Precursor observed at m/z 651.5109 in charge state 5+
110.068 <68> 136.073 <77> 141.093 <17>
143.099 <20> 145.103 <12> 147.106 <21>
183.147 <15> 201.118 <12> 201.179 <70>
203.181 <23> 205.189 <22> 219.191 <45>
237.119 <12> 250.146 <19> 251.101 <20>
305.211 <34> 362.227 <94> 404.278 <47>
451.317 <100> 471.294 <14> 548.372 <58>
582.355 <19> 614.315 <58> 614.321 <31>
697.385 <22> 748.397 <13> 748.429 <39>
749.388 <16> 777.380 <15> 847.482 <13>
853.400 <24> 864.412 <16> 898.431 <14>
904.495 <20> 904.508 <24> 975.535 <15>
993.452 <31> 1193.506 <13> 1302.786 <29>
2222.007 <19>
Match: (+304.21)-GHDYSEMSLAYRPSHADATYDMK(+304.21), probability 90%
Elemental formula: C127[13C]14H213N37[15N]2O45S2
Theoretical neutral mass: 3252.5430 Da
Share of listed intensity explained: 42%
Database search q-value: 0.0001
Observed mass: 3252.518 Da
Order not shown by the fragments: M7-D17, A18-Y20
Ion assignments: immonium Y = 136.073; b2++ = 250.146; tag ion = 305.211; b1 = 362.227; y1 = 451.317; a2 = 471.294; y2 = 582.355; b3 = 614.321; y3 = 697.385; a4 = 749.388; b4 = 777.380; b5 = 864.412; b6 = 993.452; b8-H2O = 1193.506; b17 = 2222.007

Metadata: Sample species: Arachis hypogaea. Proteins were digested with trypsin. Instrument = TripleTOF 5600.